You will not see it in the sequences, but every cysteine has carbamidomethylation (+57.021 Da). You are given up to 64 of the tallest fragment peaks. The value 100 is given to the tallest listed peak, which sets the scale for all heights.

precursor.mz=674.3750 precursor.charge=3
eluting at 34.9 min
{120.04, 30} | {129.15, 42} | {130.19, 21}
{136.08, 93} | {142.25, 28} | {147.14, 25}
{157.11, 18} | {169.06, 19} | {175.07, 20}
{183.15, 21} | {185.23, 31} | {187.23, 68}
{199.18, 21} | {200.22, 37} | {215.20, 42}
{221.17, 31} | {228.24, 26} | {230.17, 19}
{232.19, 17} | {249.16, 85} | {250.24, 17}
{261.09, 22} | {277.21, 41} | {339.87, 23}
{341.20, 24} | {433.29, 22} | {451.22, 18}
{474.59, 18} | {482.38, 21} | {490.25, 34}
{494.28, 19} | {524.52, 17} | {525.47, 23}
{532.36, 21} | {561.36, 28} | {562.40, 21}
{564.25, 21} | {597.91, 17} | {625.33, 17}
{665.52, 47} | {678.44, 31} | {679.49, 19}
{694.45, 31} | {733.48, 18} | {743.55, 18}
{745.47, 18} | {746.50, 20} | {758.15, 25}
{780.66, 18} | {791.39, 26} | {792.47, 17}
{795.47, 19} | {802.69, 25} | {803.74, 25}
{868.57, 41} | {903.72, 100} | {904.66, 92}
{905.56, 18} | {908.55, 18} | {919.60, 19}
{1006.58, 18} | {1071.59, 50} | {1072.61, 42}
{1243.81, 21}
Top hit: ITPSEHINIITGALAGTANK (99%)
Modifications: none; Chemical formula: C88H149N25O29; Calculated monoisotopic mass: 2020.0953 Da; Share of listed intensity explained: 26%; Bond coverage: 11 of 19; Precursor neutral mass: 2020.103 Da
Annotation: y1 +K = 147.14; y2 +N = 261.09; y4 +TA = 433.29; y5 +G = 490.25; y6 +A = 561.36; y8 +AL = 745.47; y9 +G = 802.69; y10 +T = 903.72; y13 +NII = 1243.81; b2 +IT = 215.20; b6 = 665.52; y1-H2O = 129.15; a2 = 187.23

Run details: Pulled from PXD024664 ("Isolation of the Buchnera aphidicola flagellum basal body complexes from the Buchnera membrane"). Sample from Buchnera aphidicola str. APS (Acyrthosiphon pisum). Buchnera cells isolated from pea aphids, lysed (lysozyme, EDTA, Triton, DNase), pH 10, 5000g spins, 30,000g pellet in TET buffer; SDS-PAGE bands excised; C18 nanoLC-MS/MS on Orbitrap Fusion, HCD; SEQUEST/Proteome Discoverer. Conditions of this sample: strain: APS (symbiont of Acyrthosiphon pisum); material: Buchnera cells isolated from pea aphids; host: Acyrthosiphon pisum line LSR1, 4th instar. Digestion was done with trypsin. The experiment used Orbitrap Fusion as its mass spectrometer. MS2 resolution: low (0.5 m/z tolerance).